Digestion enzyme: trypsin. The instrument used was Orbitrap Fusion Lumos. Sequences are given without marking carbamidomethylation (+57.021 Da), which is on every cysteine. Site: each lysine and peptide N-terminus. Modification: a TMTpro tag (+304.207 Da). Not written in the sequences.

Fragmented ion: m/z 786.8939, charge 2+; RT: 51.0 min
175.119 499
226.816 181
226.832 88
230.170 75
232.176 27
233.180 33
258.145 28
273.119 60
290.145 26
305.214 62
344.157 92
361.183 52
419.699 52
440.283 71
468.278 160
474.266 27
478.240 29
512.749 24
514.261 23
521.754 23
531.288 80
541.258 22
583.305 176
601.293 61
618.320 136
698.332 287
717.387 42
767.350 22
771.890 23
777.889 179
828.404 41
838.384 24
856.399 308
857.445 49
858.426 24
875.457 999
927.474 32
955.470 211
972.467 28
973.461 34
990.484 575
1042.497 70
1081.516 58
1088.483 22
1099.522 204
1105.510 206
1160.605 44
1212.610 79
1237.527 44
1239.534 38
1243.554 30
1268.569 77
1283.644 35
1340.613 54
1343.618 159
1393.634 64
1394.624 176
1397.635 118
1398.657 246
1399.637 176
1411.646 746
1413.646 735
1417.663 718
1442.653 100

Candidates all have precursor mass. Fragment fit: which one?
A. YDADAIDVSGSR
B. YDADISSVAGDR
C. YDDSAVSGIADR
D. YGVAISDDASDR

Best fit: C
Match counts for b and y ions: 6 for A, 8 for B, 20 for C and 6 for D.

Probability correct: 0.99
Matched peaks: y1 (175.119); internal SAV (258.145); y2-17 (273.119); y2 (290.145); whole tag (305.214); y3-17 (344.157); y3 (361.183); a1 (440.283); b1 (468.278); y4 (474.266); y5-17 (514.261); y5 (531.288); b2 (583.305); y6-17 (601.293); y6 (618.320); b3 (698.332); y7 (717.387); b4-18 (767.350); p-18^2 (777.889); a5 (828.404); b5-18 (838.384); b5 (856.399); y9-18 (857.445); y9-17 (858.426); y9 (875.457); a6 (927.474); b6 (955.470); y10-18 (972.467); y10-17 (973.461); y10 (990.484); b7 (1042.497); b8-18 (1081.516); y11-17 (1088.483); b8 (1099.522); y11 (1105.510); b9 (1212.610); b10 (1283.644); b11 (1398.657)